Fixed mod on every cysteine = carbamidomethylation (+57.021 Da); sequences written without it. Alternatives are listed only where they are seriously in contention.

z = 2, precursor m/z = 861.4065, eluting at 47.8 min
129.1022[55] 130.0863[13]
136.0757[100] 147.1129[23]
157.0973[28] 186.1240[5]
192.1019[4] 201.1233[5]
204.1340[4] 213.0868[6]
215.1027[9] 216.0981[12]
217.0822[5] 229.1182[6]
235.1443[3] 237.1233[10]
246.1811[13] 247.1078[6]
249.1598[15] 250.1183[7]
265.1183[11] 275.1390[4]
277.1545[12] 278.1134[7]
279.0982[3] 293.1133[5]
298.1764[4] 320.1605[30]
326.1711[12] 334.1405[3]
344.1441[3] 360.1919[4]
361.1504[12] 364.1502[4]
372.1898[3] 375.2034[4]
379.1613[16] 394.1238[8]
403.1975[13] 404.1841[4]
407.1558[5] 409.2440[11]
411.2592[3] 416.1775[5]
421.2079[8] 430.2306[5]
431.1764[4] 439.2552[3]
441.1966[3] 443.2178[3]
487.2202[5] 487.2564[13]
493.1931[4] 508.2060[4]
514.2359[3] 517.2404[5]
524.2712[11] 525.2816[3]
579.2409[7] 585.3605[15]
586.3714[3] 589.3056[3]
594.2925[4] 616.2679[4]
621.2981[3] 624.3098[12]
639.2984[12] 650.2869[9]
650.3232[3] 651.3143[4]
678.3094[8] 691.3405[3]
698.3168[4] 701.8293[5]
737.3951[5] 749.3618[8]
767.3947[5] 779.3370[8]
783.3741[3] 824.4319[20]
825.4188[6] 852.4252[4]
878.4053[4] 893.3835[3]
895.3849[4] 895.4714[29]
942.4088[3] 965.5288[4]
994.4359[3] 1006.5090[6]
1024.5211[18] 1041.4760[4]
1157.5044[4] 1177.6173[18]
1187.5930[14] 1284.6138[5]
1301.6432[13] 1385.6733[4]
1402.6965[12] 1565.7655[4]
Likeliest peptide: (carb)-IYTNYEAGKDDYVK - very strong, 99%
PTMs: carbamylation on the N-terminus | Elemental formula: C77H112N18O27 | Mass error: +2.3 ppm | Intensity explained: 44% | Protein match: Glutathione S-transferase P (GSTP1, P09211) | Residues: 108-121 | Order taken from the database: N4-Y5, E6-G8
Peak annotations: a1 129.1022, y1-NH3 130.0863, immonium Y 136.0757, y1 147.1129, b1 157.0973, y2 246.1811, b2 320.1605, int. YTN-H2O 361.1504, int. YEA 364.1502, int. AGKD 372.1898, int. YTN 379.1613, int. DDY 394.1238, b3-H2O 403.1975, int. NYE 407.1558, y3 409.2440, int. GKDD 416.1775, b3 421.2079, int. DDYV 493.1931, int. TNYE 508.2060, b4-H2O 517.2404, y4 524.2712, y5 639.2984, b5 698.3168, y12^2 701.8293, y6 767.3947

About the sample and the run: Taxon: Homo sapiens. Recorded for this sample: clinical group: histologically normal; time: adult; material: monocytes; extract: basic reversed-phase peptide fractionation; method: basic reversed-phase fractionation, LTQ Orbitrap Elite; fraction: 22. Peptides were fragmented with HCD.